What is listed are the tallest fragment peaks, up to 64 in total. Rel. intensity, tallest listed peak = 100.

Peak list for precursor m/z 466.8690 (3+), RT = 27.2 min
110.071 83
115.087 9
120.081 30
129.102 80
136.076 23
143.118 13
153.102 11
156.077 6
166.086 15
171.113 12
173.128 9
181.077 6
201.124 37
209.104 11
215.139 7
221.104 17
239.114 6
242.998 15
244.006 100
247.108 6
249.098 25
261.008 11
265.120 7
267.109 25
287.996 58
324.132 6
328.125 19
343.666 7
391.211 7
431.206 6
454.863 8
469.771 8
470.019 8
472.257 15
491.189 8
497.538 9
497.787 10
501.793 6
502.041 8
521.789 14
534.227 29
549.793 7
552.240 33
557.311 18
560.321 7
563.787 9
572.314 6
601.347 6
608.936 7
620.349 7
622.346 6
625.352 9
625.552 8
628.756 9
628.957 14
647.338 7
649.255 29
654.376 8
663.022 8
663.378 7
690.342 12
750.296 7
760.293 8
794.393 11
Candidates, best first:
* EHGIDPTGTYHGD, 99%
Modifications: none; Molecular formula: C59H83N17O23; Precursor error: +0.3 ppm; Share of listed intensity explained: 28%; Bonds covered: 7 of 12; Precursor neutral mass: 1397.585 Da; Order not fixed by the main ion series: E1-H2, I4-D5, G8-T9, H11-D13
Peaks accounted for: 110.071 = immonium H, 552.240 = b5, 534.227 = b5-H2O, 649.255 = y6, 249.098 = b2-H2O, 267.109 = b2, 136.076 = immonium Y, 328.125 = y3, 491.189 = y4, 750.296 = y7, 324.132 = b3, 239.114 = a2

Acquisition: The study covers Escherichia coli and Homo sapiens. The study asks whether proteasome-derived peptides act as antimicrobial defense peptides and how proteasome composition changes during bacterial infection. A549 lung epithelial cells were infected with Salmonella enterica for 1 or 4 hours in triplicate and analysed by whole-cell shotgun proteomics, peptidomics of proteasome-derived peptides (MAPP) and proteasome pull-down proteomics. Sample details: strain: A549; material: cells. Digestion: none; peptides measured without protease treatment. Mass spectrometer: Orbitrap Exploris 480. Fragmentation method: HCD.